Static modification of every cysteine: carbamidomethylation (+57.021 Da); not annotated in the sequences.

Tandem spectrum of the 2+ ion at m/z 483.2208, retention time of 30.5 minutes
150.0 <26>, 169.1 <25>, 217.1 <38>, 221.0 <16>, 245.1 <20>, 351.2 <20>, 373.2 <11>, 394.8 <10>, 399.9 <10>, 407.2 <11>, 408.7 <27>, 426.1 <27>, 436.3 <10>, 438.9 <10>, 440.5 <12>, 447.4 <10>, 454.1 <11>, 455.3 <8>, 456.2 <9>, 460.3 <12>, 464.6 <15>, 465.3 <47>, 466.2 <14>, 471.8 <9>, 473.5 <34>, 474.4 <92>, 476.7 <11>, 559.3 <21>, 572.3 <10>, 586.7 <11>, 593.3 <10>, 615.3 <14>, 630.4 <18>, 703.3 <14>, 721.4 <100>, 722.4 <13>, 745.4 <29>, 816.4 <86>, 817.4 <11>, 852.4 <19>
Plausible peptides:
#1 IMKGEADAM | 90%
PTMs: none
Molecular formula: C39H68N10O14S2
Theoretical neutral mass: 964.4358 Da
Mass error: -9.0 ppm
Matched intensity: 62%
Bonds covered: 7 of 8
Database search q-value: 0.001
From protein: Serotransferrin (TF, Q29443)
Protein positions: 403-411
Annotation: 150.0 is y1 | 221.0 is y2 | 407.2 is y4 | 593.3 is y6 | 721.4 is y7 | 852.4 is y8 | 245.1 is b2 | 373.2 is b3 | 559.3 is b5 | 630.4 is b6 | 745.4 is b7 | 816.4 is b8 | 408.7 is b8²⁺ | 703.3 is y7-H2O | 217.1 is a2 | 474.4 is precursor-H2O²⁺ | 722.4 is y7 M+1 | 817.4 is b8 M+1

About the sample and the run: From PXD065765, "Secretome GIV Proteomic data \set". This sample is of Grouper iridovirus origin. Grouper kidney cells infected with GIV (MOI 0.1, 24 h); supernatant filtered through 0.1 µm, concentrated on 3 kDa centrifugal filters, trypsin digested; label-free LC-MS/MS on LTQ Orbitrap Velos. Conditions of this sample: strain: grouper kidney (GK) cell line; material: culture supernatant (secretome); treatment: Grouper iridovirus infection; dose: MOI 0.1; time: 24 hours post infection; extract: 0.1 µm filtered, 3 kDa concentrated supernatant proteins. Protein cleavage by trypsin. Fragment spectra were generated by CID and measured on LTQ Orbitrap Velos. The fragment scans are low resolution (about ±0.5 m/z).